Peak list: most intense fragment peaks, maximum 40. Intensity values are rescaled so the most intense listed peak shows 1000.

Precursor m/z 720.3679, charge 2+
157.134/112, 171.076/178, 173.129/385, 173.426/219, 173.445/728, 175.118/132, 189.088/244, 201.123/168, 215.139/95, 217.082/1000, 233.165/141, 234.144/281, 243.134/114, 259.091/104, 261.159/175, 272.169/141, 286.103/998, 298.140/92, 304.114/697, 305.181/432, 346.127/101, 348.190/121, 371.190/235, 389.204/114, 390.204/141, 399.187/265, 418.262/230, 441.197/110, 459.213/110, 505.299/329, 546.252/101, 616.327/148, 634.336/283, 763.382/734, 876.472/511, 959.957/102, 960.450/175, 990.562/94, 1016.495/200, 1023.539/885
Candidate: TDSIFLEESLASK (high, 99%)
Modified residues: none | Molecular formula: C63H102N14O24 | Calculated mass: 1438.7191 Da | Matched intensity: 76% | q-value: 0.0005 | Protein match: DNA topoisomerase (CD630_24040, Q181Z2) | Protein positions: 322-334 | Protein's organism: Clostridioides difficile | Measured neutral mass: 1438.721 Da
Assignments:
- internal SI-CO, 173.129
- a2, 189.088
- internal SI, 201.123
- internal LE-CO, 215.139
- b2, 217.082
- internal IF-CO, 233.165
- y2, 234.144
- internal LE, 243.134
- internal EE, 259.091
- internal IF, 261.159
- b3-H2O, 286.103
- b3, 304.114
- y3, 305.181
- internal EES, 346.127
- internal SIF, 348.190
- internal FLE, 390.204
- b4-H2O, 399.187
- y4, 418.262
- y5, 505.299
- b5-H2O, 546.252
- y6-H2O, 616.327
- y6, 634.336
- y7, 763.382
- y8, 876.472
- y9, 1023.539

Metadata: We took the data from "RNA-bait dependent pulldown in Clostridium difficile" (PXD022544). The origin of the sample is Clostridioides difficile 630. Conditions of this sample: strain: 630; material: cell lysate; extract: RNA-bait pull-down eluate (streptavidin beads). Digest: trypsin. Fragment spectra were generated by HCD and measured on Orbitrap Fusion.